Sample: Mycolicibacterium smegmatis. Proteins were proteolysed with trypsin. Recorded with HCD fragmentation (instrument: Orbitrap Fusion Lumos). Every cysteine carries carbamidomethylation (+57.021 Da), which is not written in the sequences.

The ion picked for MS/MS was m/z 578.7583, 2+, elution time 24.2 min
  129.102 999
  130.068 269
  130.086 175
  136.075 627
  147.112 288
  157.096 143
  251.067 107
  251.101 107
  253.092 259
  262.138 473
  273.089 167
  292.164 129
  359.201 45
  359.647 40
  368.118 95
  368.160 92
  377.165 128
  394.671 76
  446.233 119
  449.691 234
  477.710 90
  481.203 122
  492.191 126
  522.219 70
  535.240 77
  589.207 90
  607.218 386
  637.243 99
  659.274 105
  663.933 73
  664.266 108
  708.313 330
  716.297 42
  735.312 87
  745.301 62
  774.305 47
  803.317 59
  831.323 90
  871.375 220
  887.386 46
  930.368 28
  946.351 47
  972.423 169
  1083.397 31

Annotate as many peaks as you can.
y3+ (359.201), y4+ (446.233), y6+ (708.313), y7+ (871.375), y8+ (972.423), y9++ (535.240), y8-H2O++ (477.710), a2+ (157.096), Imm-Y (136.075)

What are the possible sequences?
SPTYMMSSPR
Assignment confidence: 99%

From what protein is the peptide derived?
Flavin-binding monooxygenase (MSMEI_1992, I7FI54), residues 214 to 223.

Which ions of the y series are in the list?
y3, y4, y6, y7, y8 and y9.

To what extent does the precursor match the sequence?
Theory gives m/z 578.7599; the error is then -2.8 ppm.

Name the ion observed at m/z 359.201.
It is y3+ at m/z 359.201: the last 3 residues (SPR), charge 1+.